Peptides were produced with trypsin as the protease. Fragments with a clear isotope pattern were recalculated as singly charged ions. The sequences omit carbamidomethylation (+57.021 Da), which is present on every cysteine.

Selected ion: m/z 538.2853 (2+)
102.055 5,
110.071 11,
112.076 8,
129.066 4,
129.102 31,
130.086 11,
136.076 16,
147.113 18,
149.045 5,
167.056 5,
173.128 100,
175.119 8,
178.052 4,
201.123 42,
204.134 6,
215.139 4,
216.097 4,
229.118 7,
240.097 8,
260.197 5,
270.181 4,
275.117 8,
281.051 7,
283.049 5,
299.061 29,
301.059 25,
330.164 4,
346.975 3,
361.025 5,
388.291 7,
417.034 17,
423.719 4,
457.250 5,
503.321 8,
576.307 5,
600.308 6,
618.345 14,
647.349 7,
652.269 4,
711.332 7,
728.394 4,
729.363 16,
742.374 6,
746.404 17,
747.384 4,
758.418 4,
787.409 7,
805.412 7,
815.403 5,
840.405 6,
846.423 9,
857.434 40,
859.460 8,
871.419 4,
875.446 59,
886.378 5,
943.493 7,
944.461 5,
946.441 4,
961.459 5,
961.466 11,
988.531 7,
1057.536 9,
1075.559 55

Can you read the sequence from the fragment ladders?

The precursor sits at m/z 538.2853 with charge 2+, so the neutral mass is 1074.556 Da.

y ions, from the C-terminus, starting at water plus a proton (19.018):
y1 147.113: +128.095 = K
y2 260.197: +113.084 = L/I
y3 388.291: +128.094 = K
y4 503.321: +115.030 = D
y5 618.345: +115.024 = D
y6 746.404: +128.059 = Q
y7 875.446: +129.042 = E
y8 988.531: +113.085 = L/I
Beyond the last y ion, up to the whole peptide (MH+): 87.03 = S

The b series goes from the N-terminus, and its starting value is a proton (1.007):
b2 201.123: +200.116 = a gap that could be L/I + S, or T + V
b3 330.164: +129.041 = E

Peptide matched to the spectrum: SLEQDDKLK, computed mass 1074.556 Da. These steps cannot tell L from I.

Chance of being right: 0.99
Peak assignments: 147.113 = y1 | 260.197 = y2 | 388.291 = y3 | 503.321 = y4 | 618.345 = y5 | 746.404 = y6 | 875.446 = y7 | 988.531 = y8 | 201.123 = b2 | 330.164 = b3 | 129.102 = y1-18 | 130.086 = y1-17 | 728.394 = y6-18 | 857.434 = y7-18 | 173.128 = a2 | 1075.559 = prec | 102.055 = imm(E)